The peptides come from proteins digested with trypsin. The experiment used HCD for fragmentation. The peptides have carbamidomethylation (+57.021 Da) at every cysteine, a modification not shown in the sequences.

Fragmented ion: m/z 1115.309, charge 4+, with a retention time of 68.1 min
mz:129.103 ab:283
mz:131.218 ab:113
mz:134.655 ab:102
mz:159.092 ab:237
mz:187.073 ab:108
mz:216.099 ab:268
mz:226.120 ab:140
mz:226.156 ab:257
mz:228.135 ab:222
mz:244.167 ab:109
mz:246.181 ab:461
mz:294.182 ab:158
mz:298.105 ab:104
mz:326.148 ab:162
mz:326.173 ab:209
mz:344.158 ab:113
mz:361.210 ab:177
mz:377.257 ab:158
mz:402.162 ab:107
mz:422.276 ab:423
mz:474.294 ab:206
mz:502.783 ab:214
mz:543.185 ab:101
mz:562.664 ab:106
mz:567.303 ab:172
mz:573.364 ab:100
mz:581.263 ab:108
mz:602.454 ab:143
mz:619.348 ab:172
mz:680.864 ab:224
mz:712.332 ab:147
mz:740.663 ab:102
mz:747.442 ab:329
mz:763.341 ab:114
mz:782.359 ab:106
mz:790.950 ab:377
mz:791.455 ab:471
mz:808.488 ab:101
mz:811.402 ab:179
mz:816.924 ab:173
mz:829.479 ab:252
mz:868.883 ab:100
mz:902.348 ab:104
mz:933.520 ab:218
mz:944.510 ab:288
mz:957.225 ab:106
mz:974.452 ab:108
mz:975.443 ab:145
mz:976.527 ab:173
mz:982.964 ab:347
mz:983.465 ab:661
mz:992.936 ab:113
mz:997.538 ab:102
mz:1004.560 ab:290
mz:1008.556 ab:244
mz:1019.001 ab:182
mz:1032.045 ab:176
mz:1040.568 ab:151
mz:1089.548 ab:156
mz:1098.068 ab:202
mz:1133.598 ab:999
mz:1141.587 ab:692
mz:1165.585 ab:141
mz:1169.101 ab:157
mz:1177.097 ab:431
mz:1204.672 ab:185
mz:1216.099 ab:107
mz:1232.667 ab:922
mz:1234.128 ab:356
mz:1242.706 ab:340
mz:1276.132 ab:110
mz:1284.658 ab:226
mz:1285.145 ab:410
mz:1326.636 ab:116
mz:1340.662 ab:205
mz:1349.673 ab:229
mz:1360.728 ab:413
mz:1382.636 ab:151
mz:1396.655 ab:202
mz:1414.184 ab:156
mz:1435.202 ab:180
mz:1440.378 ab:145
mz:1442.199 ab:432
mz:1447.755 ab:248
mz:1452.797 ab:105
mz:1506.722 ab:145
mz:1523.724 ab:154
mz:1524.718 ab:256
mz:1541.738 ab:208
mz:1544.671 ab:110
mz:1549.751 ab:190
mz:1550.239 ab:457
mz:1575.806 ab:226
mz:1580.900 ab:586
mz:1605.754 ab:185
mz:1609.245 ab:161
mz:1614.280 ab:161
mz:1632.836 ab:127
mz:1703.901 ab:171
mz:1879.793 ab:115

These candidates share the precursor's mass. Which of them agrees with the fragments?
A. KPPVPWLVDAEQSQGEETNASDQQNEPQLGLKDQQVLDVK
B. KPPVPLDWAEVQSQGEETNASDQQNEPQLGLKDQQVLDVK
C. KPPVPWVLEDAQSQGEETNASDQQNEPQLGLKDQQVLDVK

Answer: B (KPPVPLDWAEVQSQGEETNASDQQNEPQLGLKDQQVLDVK).

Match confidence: very high, 99%
Annotation: 129.103 y1-H2O, 159.092 immonium W, 187.073 internal GE, 216.099 internal QS, 226.120 internal PQ, 226.156 b2, 228.135 internal VQ, 246.181 y2, 294.182 internal PPV, 326.148 internal QSQ-H2O, 326.173 internal PLD, 344.158 internal QSQ, 361.210 y3, 402.162 internal SQGE, 422.276 b4, 474.294 y4, 502.783 b9++, 567.303 b10++, 573.364 y5, 619.348 internal PPVPLD, 680.864 b12++, 712.332 internal PLDWAE, 747.442 b7, 790.950 y14++, 791.455 y14++ isotope, 816.924 b15++, 829.479 y7, 933.520 b8, 944.510 y8, 976.527 y17++, 1004.560 b9, 1032.045 y18-NH3++, 1040.568 y18++, 1089.548 y19-NH3++, 1098.068 y19++, 1133.598 b10, 1141.587 y20++, 1177.097 y21++, 1204.672 a11, 1232.667 b11, 1234.128 y22++, 1242.706 y11, 1276.132 y23-NH3++, 1284.658 y23++, 1340.662 y24-NH3++, 1360.728 b12, 1442.199 y26++, 1447.755 b13, 1549.751 y28++, 1575.806 b14, 1580.900 y14, 1632.836 b15